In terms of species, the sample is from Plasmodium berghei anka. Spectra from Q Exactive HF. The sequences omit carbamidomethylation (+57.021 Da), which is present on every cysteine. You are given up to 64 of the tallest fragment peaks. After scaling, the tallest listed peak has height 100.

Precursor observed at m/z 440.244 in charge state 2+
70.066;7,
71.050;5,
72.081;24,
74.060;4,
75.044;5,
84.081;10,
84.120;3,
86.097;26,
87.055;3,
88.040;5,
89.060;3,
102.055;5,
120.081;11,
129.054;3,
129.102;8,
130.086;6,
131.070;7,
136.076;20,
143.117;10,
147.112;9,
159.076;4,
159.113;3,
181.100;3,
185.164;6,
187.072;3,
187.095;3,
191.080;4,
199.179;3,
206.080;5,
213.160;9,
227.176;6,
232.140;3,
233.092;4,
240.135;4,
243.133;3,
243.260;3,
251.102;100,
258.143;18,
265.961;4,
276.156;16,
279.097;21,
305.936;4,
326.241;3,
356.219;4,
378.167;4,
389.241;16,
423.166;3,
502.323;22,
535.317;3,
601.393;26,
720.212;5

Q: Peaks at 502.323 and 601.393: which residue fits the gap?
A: They sit 99.070 apart, and that matches valine (V) (residue mass 99.068).

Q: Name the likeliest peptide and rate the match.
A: N[+0.9840]YVLIEK - 99%

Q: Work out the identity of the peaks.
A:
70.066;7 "none",
71.050;5 "none",
72.081;24 "immonium V",
74.060;4 "none",
75.044;5 "none",
84.081;10 "immonium K-NH3",
84.120;3 "none",
86.097;26 "immonium L/I",
87.055;3 "none",
88.040;5 "a1",
89.060;3 "none",
102.055;5 "immonium E",
120.081;11 "none",
129.054;3 "none",
129.102;8 "y1-H2O",
130.086;6 "y1-NH3",
131.070;7 "none",
136.076;20 "immonium Y",
143.117;10 "none",
147.112;9 "y1",
159.076;4 "none",
159.113;3 "none",
181.100;3 "none",
185.164;6 "int VL-CO",
187.072;3 "none",
187.095;3 "none",
191.080;4 "none",
199.179;3 "int LI-CO",
206.080;5 "none",
213.160;9 "int VL",
227.176;6 "int LI",
232.140;3 "none",
233.092;4 "none",
240.135;4 "none",
243.133;3 "int IE",
243.260;3 "none",
251.102;100 "a2",
258.143;18 "y2-H2O",
265.961;4 "none",
276.156;16 "y2",
279.097;21 "b2",
305.936;4 "none",
326.241;3 "int VLI",
356.219;4 "int LIE",
378.167;4 "b3",
389.241;16 "y3",
423.166;3 "none",
502.323;22 "y4",
535.317;3 "none",
601.393;26 "y5",
720.212;5 "none"

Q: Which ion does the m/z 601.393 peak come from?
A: The peak at m/z 601.393 is y5: the last 5 residues (VLIEK), charge 1+.

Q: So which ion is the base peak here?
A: You are looking at a2 at m/z 251.102, which corresponds to the first 2 residues (NY), charge 1+, minus CO.